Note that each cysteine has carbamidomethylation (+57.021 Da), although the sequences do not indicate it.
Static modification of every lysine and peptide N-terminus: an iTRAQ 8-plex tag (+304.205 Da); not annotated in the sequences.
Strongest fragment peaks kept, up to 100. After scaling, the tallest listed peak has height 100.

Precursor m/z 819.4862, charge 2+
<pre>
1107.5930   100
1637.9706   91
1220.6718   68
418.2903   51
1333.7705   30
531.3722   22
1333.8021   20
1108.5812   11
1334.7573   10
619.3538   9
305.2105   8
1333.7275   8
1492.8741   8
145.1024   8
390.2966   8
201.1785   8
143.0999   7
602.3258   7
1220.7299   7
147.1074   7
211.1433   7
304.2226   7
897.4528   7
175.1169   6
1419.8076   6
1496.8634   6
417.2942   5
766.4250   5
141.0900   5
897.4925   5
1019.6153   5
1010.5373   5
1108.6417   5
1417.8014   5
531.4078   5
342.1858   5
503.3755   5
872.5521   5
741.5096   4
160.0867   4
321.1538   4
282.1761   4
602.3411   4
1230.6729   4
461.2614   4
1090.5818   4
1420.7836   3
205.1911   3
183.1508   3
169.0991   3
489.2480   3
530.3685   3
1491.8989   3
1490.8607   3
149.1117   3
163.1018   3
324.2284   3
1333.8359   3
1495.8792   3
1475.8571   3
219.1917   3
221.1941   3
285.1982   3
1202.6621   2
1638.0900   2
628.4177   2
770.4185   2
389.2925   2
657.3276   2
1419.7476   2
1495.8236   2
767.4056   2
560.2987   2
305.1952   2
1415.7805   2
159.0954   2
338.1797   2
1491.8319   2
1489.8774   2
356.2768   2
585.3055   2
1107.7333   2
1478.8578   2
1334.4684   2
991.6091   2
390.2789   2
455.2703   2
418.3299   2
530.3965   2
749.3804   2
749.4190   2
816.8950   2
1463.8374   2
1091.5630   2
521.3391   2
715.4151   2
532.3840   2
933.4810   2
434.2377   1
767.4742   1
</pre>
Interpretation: ILPIMFPALYR
Match probability: 0.99
Error: -6.3 ppm
Bonds covered: 8 of 10
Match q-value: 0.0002
Organism: Mus musculus
Measured neutral mass: 1636.958 Da
Stretches of unproven order: P7-L9
Ion assignments: 175.1169 y1 | 338.1797 y2 | 619.3538 y5 | 766.4250 y6 | 897.4528 y7 | 1010.5373 y8 | 1107.5930 y9 | 1220.6718 y10 | 418.2903 b1 | 531.3722 b2 | 628.4177 b3 | 741.5096 b4 | 872.5521 b5 | 1019.6153 b6 | 1463.8374 b10 | 321.1538 y2-NH3 | 434.2377 y3-NH3 | 602.3258 y5-NH3 | 749.3804 y6-NH3 | 1090.5818 y9-NH3 | 390.2966 a1 | 503.3755 a2 | 211.1433 int. LP | 282.1761 int. PAL | 489.2480 int. PIMF | 305.2105 intact tag

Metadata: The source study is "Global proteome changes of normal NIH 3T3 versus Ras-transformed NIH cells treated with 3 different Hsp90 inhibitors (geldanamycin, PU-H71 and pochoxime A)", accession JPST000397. Taxon: Mus musculus. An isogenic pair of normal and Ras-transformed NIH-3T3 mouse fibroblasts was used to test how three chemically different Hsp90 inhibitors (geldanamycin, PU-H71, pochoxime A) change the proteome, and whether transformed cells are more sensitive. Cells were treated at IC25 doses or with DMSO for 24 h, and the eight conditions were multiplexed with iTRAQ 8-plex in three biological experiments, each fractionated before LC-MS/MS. The sample: material: cultured fibroblast cells; time: 24 h treatment; medium: DMEM with 10% fetal bovine serum; mixed in run: normal NIH-3T3 and Ras-transformed NIH-3T3 cells treated with vehicle (DMSO), geldanamycin, PU-H71 or pochoxime A. The proteins had been digested by trypsin. The peptides were measured on TripleTOF 5600.